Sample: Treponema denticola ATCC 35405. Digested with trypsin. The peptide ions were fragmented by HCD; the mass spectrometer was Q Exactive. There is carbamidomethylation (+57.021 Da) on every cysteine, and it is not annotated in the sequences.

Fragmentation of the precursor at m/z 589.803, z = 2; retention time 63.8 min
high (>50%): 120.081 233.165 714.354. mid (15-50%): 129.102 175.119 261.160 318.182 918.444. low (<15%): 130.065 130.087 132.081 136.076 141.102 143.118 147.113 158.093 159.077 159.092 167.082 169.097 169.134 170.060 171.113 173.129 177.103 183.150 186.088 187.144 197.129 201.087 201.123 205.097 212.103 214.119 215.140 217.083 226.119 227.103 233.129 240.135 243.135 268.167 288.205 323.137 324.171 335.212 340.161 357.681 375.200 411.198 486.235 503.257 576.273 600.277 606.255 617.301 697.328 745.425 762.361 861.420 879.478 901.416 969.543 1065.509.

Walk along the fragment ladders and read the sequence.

From precursor m/z 589.803 and charge 2+, the neutral mass comes to 1177.591 Da.

y series from the C-terminal end, starting value H2O + H+ (19.018):
y1 175.119: +156.101 = R
y3 375.200: +200.081 = a gap that may be A + E (this step gives no order)
y4 503.257: +128.057 = Q
y5 617.301: +114.044 = N
y6 714.354: +97.053 = P
y7 861.420: +147.066 = F
y8 918.444: +57.024 = G
y9 1065.509: +147.065 = F
End of the y ladder to MH+: 113.09 = L/I

b series, read from the N-terminus, beginning at a proton (1.007):
b2 261.160: +260.153 = a gap that may be F + L/I (this step gives no order)
b3 318.182: +57.022 = G

The steps fix LFGFPNQ<200.081>R, where a mass stands for residues that they leave open. Each L may be isoleucine.

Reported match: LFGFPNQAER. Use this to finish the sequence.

200.081 = AE (calculated 200.080)
The peptide's calculated mass is 1177.588 Da.

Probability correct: 0.99
Ion assignments: 120.08: immonium F, 158.09: y1-NH3, 175.12: y1, 177.10: int(FG-CO), 201.09: int(AE), 205.10: int(FG), 212.10: int(PN), 233.17: a2, 261.16: b2, 318.18: b3, 340.16: int(PNQ), 357.68: y6²⁺, 375.20: y3, 411.20: int(PNQA), 486.24: y4-NH3, 503.26: y4, 600.28: y5-NH3, 617.30: y5, 697.33: y6-NH3, 714.35: y6, 861.42: y7, 901.42: y8-NH3, 918.44: y8, 1065.51: y9